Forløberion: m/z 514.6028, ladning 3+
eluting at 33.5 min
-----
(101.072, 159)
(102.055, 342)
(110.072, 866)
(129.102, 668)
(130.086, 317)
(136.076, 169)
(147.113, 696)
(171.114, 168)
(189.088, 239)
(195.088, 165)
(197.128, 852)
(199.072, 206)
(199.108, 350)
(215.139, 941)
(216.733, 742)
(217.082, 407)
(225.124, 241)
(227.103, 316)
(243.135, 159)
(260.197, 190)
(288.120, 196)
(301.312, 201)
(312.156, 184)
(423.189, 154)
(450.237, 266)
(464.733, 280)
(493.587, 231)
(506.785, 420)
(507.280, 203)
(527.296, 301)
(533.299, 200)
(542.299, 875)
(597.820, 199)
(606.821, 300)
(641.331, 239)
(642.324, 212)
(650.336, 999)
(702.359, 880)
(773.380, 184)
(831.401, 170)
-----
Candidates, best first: {"ELSEALTRN(+0.98)GVSHK": 0.90}
Elemental formula: C64H108N20O24
Protein: Glycine--tRNA ligase (Gars1, Q9CZD3)
Assignments: 102.055 is a1, 110.072 is Imm-H, 129.102 is y1-H2O, 130.086 is y1-NH3, 147.113 is y1, 189.088 is internal SE-CO, 199.072 is internal SE-H2O, 215.139 is a2, 217.082 is internal SE, 225.124 is b2-H2O, 243.135 is b2, 288.120 is internal SEA, 312.156 is b3-H2O, 450.237 is y8++, 506.785 is y9++, 527.296 is y5, 533.299 is y10-H2O++, 542.299 is y10++, 597.820 is y11-H2O++, 606.821 is y11++, 641.331 is y12-H2O++, 642.324 is y6, 650.336 is y12++

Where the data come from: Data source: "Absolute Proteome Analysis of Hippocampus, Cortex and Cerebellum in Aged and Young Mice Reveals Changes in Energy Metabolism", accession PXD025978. The sample derives from Mus musculus. Sample conditions: strain: C57BL/10J; extract: SDS lysate, MED FASP LysC and trypsin digest. Enzyme used for proteolysis: trypsin. The fragmentation method was HCD, and the measurements were made on Q Exactive HF.